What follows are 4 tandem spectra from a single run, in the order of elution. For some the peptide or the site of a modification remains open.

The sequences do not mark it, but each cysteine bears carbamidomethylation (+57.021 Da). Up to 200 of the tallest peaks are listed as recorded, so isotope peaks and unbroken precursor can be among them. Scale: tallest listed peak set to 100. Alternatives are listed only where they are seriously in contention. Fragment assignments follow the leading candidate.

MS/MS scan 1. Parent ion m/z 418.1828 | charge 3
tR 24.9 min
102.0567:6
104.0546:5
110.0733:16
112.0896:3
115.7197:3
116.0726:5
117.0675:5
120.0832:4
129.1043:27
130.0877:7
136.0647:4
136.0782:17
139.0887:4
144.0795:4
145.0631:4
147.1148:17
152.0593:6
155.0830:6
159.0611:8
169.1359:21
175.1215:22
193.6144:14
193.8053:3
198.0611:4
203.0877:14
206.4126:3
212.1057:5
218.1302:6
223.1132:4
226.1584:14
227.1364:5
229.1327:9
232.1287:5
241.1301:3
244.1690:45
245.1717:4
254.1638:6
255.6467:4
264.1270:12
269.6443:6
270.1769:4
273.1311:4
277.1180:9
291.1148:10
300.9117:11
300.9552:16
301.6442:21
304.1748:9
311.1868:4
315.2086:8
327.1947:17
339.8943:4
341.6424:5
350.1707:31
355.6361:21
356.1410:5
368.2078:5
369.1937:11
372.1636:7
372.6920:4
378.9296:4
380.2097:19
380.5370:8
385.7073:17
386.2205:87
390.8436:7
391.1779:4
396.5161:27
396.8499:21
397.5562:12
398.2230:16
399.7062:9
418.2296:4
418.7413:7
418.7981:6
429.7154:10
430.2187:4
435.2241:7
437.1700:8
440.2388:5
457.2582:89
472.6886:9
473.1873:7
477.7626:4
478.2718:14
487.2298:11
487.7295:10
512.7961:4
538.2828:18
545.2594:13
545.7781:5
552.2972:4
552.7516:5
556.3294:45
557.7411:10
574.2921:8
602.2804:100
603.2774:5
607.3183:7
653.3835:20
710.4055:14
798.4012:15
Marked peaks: 147.1148 (y1 +K), 244.1690 (y2 +P), 315.2086 (y3 +A), 478.2718 (y4 +Y), 607.3183 (y5 +E), 372.6920 (y6^2 +H), 429.7154 (y7^2 +N), 487.2298 (y8^2 +D), 552.7516 (y9^2 +M), 129.1043 (y1-18), 130.0877 (y1-17), 226.1584 (y2-18), 396.5161 (precursor-64^3), 102.0567 (imm E), 104.0546 (imm M), 110.0733 (imm H), 136.0782 (imm Y), 245.1717 (y2 iso1), 396.8499 (precursor-64^3 iso1), 430.2187 (y7^2 iso1), 487.7295 (y8^2 iso1)
Suggested sequence: M(ox)MDNHEYAPK with an M+1 precursor
P(correct): 85%
Alternative assignments: MM(ox)DNHEYAPK with an M+1 precursor 5%
These differ only in where the modification sits.

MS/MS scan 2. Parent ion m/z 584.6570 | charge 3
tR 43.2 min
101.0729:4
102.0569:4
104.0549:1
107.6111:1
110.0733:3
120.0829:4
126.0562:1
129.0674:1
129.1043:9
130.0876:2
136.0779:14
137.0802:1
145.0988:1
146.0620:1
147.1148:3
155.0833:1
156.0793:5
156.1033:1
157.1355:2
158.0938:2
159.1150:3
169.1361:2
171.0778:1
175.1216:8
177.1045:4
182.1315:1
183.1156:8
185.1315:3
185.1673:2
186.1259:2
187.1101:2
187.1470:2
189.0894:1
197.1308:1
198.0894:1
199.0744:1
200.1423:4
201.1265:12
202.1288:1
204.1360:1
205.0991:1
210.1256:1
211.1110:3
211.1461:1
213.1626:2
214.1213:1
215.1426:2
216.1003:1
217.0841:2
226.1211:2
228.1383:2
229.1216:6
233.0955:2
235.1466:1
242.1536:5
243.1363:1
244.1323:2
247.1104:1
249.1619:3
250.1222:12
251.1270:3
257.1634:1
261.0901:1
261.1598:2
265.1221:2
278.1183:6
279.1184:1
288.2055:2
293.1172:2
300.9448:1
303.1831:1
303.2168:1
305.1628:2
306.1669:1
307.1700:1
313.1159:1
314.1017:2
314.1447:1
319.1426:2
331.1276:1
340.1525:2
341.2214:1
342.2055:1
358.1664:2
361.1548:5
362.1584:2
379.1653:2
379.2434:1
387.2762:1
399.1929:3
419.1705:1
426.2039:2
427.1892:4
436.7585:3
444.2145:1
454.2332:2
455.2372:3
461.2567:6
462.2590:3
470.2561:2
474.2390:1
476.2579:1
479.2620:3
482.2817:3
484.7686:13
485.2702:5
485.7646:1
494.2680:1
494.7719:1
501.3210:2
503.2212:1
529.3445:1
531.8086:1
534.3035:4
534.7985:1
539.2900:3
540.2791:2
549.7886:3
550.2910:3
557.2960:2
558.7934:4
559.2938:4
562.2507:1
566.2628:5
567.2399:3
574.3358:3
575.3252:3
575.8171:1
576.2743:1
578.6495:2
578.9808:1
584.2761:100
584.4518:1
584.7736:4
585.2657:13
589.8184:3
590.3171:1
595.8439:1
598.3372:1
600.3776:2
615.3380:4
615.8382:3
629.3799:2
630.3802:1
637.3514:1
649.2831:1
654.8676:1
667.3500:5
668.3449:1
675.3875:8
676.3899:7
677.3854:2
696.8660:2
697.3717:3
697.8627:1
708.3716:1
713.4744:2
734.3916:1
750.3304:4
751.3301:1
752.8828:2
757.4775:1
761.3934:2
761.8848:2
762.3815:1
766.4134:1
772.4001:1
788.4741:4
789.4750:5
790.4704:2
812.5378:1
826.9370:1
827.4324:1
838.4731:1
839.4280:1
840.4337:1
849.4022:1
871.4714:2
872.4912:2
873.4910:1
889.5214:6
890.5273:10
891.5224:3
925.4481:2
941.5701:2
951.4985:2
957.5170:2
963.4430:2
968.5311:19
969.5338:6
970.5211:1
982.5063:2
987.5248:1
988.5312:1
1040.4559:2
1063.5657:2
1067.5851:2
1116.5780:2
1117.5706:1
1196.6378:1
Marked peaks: 147.1148 (y1 +K), 261.1598 (y2 +N), 244.1323 (y4^2 +PE), 772.4001 (y6 +ER), 871.4714 (y7 +V), 968.5311 (y8 +P), 484.7686 (y8^2), 1067.5851 (y9 +V), 534.3035 (y9^2), 598.3372 (y10^2 +Q), 654.8676 (y11^2 +L), 216.1003 (b2 +QS), 331.1276 (b3 +D), 444.2145 (b4 +L), 557.2960 (b5 +L), 129.1043 (y1-18), 130.0876 (y1-17), 951.4985 (y8-17), 476.2579 (y8-17^2), 589.8184 (y10-17^2), 198.0894 (b2-18), 199.0744 (b2-17), 313.1159 (b3-18), 314.1017 (b3-17), 426.2039 (b4-18), 427.1892 (b4-17), 539.2900 (b5-18), 540.2791 (b5-17), 667.3500 (b6-18), 766.4134 (b7-18), 101.0729 (a1), 578.6495 (precursor-18^3), 341.2214 (int. LQV), 342.2055 (int. DLL), 482.2817 (int. PVER), 102.0569 (imm E), 485.2702 (y8^2 iso1), 578.9808 (precursor-18^3 iso1), 590.3171 (y10-17^2 iso1), 969.5338 (y8 iso1)
Suggested sequence: QSDLLQVPVERPENK
P(correct): 99%
Precursor mass error: +15.9 ppm

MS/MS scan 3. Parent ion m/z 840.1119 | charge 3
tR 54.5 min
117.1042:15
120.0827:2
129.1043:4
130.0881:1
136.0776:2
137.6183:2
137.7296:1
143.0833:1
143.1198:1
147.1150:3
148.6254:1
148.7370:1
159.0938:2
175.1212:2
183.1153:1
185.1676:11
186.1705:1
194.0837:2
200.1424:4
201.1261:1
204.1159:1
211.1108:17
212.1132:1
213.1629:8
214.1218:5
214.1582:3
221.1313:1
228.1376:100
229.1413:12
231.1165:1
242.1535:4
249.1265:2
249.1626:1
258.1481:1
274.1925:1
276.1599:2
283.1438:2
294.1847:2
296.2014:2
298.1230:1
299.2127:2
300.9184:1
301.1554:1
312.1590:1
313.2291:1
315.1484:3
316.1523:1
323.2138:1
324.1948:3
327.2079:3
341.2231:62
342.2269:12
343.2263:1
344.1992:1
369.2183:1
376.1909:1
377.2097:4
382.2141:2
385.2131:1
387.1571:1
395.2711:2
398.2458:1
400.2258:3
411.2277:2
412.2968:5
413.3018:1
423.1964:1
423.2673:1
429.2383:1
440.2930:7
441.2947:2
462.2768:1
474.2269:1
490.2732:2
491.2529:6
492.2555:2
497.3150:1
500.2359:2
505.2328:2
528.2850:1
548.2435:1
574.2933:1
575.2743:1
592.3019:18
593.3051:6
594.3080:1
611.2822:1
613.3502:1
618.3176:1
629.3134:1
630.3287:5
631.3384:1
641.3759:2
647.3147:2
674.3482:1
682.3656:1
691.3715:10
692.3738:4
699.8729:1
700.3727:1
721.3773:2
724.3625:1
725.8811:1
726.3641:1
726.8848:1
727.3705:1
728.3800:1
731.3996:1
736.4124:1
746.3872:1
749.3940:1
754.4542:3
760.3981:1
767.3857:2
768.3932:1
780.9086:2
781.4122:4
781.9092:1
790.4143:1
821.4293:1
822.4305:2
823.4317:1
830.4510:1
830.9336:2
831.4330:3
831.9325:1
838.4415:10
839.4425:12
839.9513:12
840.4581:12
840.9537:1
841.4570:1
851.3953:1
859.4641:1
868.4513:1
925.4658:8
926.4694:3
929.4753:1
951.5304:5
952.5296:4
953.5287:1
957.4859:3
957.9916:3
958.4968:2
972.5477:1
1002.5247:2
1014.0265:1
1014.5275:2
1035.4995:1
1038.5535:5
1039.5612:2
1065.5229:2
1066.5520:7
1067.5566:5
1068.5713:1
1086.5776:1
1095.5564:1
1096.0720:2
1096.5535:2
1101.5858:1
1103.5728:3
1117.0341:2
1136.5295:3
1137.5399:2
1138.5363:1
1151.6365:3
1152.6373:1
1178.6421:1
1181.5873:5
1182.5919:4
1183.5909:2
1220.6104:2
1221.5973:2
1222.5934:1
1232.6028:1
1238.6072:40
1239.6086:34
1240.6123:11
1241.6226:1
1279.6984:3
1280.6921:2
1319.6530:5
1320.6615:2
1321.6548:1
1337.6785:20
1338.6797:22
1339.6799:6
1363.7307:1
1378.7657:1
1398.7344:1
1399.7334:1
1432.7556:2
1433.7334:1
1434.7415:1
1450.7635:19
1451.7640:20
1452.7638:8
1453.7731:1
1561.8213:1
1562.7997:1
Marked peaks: 175.1212 (y1 +R), 630.3287 (y6), 767.3857 (y7 +H), 1178.6421 (y11), 1398.7344 (y13 +GY), 699.8729 (y13^2), 957.4859 (y18^2), 1014.0265 (y19^2 +L), 1095.5564 (y20^2 +Y), 143.0833 (b2 +AA), 214.1218 (b3 +A), 327.2079 (b4 +I), 490.2732 (b5 +Y), 1338.6797 (b13), 1451.7640 (b14 +L), 299.2127 (a4), 462.2768 (a5), 839.4425 (precursor^3), 136.0776 (imm Y), 700.3727 (y13^2 iso1), 768.3932 (y7 iso1), 957.9916 (y18^2 iso1), 958.4968 (y18^2 iso2), 1014.5275 (y19^2 iso1), 1339.6799 (b13 iso1), 1399.7334 (y13 iso1), 1452.7638 (b14 iso1), 1453.7731 (b14 iso2)
Suggested sequence: AAAIYLGTEEVGYLGQLHPSEAAR with an M+2 precursor
P(correct): 60%

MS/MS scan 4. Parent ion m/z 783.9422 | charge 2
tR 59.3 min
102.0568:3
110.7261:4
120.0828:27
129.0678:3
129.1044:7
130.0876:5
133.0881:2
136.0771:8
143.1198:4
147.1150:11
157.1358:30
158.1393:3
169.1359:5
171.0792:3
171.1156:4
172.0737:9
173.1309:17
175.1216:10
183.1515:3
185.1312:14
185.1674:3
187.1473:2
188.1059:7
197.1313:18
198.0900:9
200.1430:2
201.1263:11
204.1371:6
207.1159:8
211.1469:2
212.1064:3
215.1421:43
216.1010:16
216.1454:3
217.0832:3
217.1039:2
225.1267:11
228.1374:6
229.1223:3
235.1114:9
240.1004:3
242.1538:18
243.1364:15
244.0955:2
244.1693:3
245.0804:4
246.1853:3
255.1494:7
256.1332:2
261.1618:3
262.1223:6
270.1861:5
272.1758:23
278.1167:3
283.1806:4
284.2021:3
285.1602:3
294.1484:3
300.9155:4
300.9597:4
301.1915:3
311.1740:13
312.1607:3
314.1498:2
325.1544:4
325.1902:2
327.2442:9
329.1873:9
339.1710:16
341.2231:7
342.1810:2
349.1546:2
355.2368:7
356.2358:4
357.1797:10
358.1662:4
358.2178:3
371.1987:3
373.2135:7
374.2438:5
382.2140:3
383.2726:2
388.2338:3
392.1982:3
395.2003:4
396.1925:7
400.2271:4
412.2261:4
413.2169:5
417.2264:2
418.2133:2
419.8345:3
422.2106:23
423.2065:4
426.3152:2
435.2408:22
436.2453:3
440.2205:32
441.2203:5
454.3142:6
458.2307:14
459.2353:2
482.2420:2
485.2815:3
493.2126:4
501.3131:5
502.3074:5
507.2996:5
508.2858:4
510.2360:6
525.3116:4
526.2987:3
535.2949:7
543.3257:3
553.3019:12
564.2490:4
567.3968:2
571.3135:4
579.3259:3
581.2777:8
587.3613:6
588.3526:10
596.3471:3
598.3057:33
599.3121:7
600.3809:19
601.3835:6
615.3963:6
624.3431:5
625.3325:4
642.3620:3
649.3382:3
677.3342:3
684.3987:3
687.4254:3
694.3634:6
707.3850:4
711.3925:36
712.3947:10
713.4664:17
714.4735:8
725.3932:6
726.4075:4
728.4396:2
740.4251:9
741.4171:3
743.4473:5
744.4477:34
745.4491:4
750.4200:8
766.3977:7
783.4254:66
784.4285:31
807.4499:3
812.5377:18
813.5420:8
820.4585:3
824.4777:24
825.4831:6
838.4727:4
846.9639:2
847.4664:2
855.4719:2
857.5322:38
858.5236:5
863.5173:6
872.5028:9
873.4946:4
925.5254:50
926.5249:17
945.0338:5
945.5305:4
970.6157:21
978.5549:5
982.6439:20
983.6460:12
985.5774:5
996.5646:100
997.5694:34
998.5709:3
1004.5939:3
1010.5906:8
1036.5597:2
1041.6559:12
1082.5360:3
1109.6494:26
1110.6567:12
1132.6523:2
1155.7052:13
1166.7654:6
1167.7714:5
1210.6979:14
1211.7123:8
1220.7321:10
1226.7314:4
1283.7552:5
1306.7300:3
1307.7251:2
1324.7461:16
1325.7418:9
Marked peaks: 175.1216 (y1 +R), 272.1758 (y2 +P), 435.2408 (y3 +Y), 598.3057 (y4 +Y), 711.3925 (y5 +I), 824.4777 (y6 +L), 925.5254 (y7 +T), 996.5646 (y8 +A), 1109.6494 (y9 +L), 1210.6979 (y10 +T), 1324.7461 (y11 +N), 243.1364 (b2 +EI), 357.1797 (b3 +N), 458.2307 (b4 +T), 571.3135 (b5 +L), 255.1494 (y2-17), 418.2133 (y3-17), 581.2777 (y4-17), 694.3634 (y5-17), 807.4499 (y6-17), 978.5549 (y8-18), 1306.7300 (y11-18), 225.1267 (b2-18), 339.1710 (b3-18), 440.2205 (b4-18), 553.3019 (b5-18), 624.3431 (b6-18), 625.3325 (b6-17), 725.3932 (b7-18), 838.4727 (b8-18), 102.0568 (a1), 215.1421 (a2), 329.1873 (a3), 157.1358 (int. LA-28), 185.1312 (int. LA), 188.1059 (int. NT-28), 198.0900 (int. NT-18), 200.1430 (int. IN-28), 216.1010 (int. NT), 228.1374 (int. IN), 400.2271 (int. NTLA), 136.0771 (imm Y), 158.1393 (int. LA-28 iso1), 216.1454 (a2 iso1), 217.1039 (int. NT iso1), 436.2453 (y3 iso1), 441.2203 (b4-18 iso1), 459.2353 (b4 iso1), 599.3121 (y4 iso1), 712.3947 (y5 iso1), 825.4831 (y6 iso1), 926.5249 (y7 iso1), 997.5694 (y8 iso1), 998.5709 (y8 iso2), 1110.6567 (y9 iso1), 1307.7251 (y11-18 iso1), 1325.7418 (y11 iso1)
Suggested sequence: EINTLATLIYYPR
P(correct): 99%
Precursor mass error: +15.6 ppm

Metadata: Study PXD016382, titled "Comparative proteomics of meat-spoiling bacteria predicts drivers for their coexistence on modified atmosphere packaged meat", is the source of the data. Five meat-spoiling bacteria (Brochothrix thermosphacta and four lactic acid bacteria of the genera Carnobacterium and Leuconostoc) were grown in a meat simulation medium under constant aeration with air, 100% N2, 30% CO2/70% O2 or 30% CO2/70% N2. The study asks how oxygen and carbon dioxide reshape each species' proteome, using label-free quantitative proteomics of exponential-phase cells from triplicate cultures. Conditions of this sample: material: bacterial cells; medium: meat simulation medium; time: exponential growth phase. Protease: trypsin. Mass spectrometer Q Exactive HF-X, fragmentation HCD.